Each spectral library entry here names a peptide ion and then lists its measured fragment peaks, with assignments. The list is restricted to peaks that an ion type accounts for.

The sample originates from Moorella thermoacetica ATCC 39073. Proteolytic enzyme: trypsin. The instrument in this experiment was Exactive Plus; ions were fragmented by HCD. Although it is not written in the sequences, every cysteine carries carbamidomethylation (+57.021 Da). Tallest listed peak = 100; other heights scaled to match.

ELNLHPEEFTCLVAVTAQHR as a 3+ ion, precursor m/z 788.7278
171.113 ... 8 internal VA;
173.128 ... 9 internal VT-CO;
175.119 ... 33 y1;
183.113 ... 9 internal VT-H2O;
185.165 ... 9 internal LV-CO;
201.123 ... 11 internal VT;
213.159 ... 7 internal LV;
215.139 ... 9 a2;
225.123 ... 4 b2-H2O;
243.134 ... 5 b2;
306.663 ... 6 y5^2;
312.177 ... 5 y2;
339.166 ... 7 b3-H2O;
356.145 ... 4 internal PEE;
356.198 ... 5 y6^2;
357.175 ... 7 b3;
391.715 ... 6 y7^2;
440.237 ... 9 y3;
441.247 ... 6 y8^2;
511.274 ... 21 y4;
579.324 ... 9 a5;
589.307 ... 5 b5-H2O;
596.787 ... 5 b10-H2O^2;
597.287 ... 5 b10-H2O^2 isotope;
607.319 ... 16 b5;
612.321 ... 54 y5;
676.800 ... 10 b11-H2O^2;
685.799 ... 6 b11^2;
711.388 ... 52 y6;
742.349 ... 5 b12^2;
742.849 ... 5 b12^2 isotope;
765.406 ... 6 y7-NH3;
766.390 ... 5 y13^2;
782.425 ... 100 y7;
833.412 ... 5 b7;
879.428 ... 6 y15^2;
881.496 ... 49 y8;
939.460 ... 4 y16-NH3^2;
944.443 ... 9 b8-H2O;
962.456 ... 10 b8;
994.582 ... 14 y9;
1081.535 ... 5 a9;
1109.520 ... 11 b9;
1154.616 ... 6 y10;
1192.560 ... 12 b10-H2O;
1210.572 ... 8 b10;
1255.641 ... 4 y11;
1352.595 ... 6 b11-H2O;
1370.603 ... 16 b11;
1483.689 ... 11 b12
Probability: 99%

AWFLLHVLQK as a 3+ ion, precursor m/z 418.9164
101.071 ... 11 imm Q;
110.071 ... 23 imm H;
120.081 ... 100 imm F;
129.102 ... 41 y1-H2O;
130.086 ... 24 y1-NH3;
147.112 ... 32 y1;
159.091 ... 27 imm W;
230.128 ... 54 a2;
257.159 ... 7 y2-H2O;
258.122 ... 29 b2;
258.145 ... 6 y2-NH3;
275.171 ... 5 y2;
312.694 ... 21 y5^2;
350.217 ... 21 internal LHV;
364.232 ... 9 internal LLH;
369.235 ... 18 y6^2;
388.254 ... 20 y3;
425.780 ... 10 y7^2;
463.304 ... 11 internal LLHV;
487.323 ... 22 y4;
499.312 ... 20 y8^2;
511.299 ... 9 internal FLLH;
583.835 ... 2 y9-NH3^2;
624.382 ... 28 y5;
737.464 ... 28 y6;
850.553 ... 11 y7
Probability: 99%

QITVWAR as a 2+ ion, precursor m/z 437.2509
72.081 ... 42 imm V;
74.061 ... 22 imm T;
84.045 ... 13 imm Q-NH3;
86.097 ... 45 imm L/I;
101.071 ... 12 a1;
112.087 ... 2 imm R-NH3;
158.092 ... 4 y1-NH3;
159.092 ... 16 imm W;
173.128 ... 35 internal TV-CO;
175.119 ... 45 y1;
183.112 ... 1 internal TV-H2O;
197.128 ... 47 internal IT-H2O;
201.123 ... 10 internal TV;
214.155 ... 47 a2;
215.139 ... 1 internal IT;
224.139 ... 25 b2-H2O;
225.122 ... 6 b2-NH3;
229.130 ... 5 y2-NH3;
242.149 ... 7 b2;
246.156 ... 24 y2;
258.123 ... 3 internal WA;
266.155 ... 2 y4^2;
286.152 ... 3 internal VW;
325.187 ... 6 b3-H2O;
326.170 ... 16 b3-NH3;
387.201 ... 1 internal TVW;
415.207 ... 12 y3-NH3;
428.245 ... 52 prec-H2O^2;
432.235 ... 91 y3;
458.238 ... 1 internal TVWA;
531.302 ... 28 y4;
614.340 ... 1 y5-H2O;
632.350 ... 100 y5;
745.435 ... 4 y6
Probability: 99%